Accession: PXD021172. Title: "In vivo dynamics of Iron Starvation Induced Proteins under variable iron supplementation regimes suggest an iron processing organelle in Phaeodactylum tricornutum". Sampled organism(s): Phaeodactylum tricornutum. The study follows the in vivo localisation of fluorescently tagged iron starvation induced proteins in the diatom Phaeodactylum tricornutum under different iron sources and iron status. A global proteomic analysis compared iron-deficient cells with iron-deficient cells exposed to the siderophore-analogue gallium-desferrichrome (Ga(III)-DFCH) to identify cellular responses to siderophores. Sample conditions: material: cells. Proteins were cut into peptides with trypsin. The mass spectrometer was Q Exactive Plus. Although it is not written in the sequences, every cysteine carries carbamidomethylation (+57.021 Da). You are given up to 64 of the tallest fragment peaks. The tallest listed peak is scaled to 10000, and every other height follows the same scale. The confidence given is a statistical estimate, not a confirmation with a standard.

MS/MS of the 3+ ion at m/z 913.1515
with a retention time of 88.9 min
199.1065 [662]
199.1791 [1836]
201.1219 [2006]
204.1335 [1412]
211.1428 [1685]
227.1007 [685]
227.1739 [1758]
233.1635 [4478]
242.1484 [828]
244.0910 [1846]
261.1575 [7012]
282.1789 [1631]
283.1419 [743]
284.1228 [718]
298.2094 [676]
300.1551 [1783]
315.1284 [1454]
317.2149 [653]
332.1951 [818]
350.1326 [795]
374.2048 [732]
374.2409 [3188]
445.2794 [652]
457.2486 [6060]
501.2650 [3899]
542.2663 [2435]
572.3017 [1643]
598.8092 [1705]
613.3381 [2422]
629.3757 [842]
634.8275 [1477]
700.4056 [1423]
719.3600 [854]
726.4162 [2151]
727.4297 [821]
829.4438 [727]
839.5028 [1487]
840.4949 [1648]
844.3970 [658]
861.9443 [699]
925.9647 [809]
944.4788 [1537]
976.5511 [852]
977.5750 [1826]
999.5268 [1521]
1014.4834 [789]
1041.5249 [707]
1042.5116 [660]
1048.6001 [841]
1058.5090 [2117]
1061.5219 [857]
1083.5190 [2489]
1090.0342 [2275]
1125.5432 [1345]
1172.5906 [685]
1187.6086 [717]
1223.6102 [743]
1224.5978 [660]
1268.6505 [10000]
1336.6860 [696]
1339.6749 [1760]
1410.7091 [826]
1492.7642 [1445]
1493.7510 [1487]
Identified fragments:
374.2048 → y3
629.3757 → y6
700.4056 → y7
829.4438 → y8
944.4788 → y9
1058.5090 → y10
1268.6505 → y12
634.8275 → y12++
1339.6749 → y13
1410.7091 → y14
201.1219 → b2
844.3970 → b8
1014.4834 → b10
1083.5190 → b11-H2O
282.1789 → internal-APL
298.2094 → internal-LLA
315.1284 → internal-NAE
Putative peptide: LSLTNAEDVASLLAAPLNDEAAAIAQR, probable
Mods: none
Elemental formula: C117H197N33O42
Theoretical neutral mass: 2736.4294 Da
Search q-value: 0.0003
Taxon: Phaeodactylum tricornutum
Stretches of unproven order: L1-S2, L3-D8, V9-A10, S11-L13, P16-L17, A22-I24, A25-R27